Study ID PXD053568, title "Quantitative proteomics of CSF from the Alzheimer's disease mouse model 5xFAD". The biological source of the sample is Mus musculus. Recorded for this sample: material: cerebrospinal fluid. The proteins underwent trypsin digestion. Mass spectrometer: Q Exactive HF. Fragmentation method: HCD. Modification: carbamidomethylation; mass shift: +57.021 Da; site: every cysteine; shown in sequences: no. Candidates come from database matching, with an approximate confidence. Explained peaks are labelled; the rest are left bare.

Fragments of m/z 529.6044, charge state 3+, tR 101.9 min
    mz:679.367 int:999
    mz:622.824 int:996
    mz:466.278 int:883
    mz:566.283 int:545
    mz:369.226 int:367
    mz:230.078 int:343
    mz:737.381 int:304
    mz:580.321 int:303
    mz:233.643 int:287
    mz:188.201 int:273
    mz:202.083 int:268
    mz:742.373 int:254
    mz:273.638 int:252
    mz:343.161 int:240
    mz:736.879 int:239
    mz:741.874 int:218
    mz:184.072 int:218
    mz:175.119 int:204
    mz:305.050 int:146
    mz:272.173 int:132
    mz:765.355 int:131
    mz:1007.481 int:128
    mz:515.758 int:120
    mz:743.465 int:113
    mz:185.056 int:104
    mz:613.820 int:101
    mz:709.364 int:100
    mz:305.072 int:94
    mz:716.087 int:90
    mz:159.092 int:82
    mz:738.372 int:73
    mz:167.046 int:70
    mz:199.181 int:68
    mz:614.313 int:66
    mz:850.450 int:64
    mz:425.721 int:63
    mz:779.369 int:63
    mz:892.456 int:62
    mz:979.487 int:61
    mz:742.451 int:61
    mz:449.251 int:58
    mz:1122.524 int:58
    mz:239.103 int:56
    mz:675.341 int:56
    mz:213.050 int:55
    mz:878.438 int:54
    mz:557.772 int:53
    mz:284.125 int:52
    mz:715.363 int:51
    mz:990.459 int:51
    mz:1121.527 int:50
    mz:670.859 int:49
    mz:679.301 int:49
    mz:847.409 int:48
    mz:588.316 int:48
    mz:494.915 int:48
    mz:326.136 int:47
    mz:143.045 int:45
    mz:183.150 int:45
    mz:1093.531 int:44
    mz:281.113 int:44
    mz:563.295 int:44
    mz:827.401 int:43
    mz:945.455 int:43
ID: none found
Precursor neutral mass: 1585.791 Da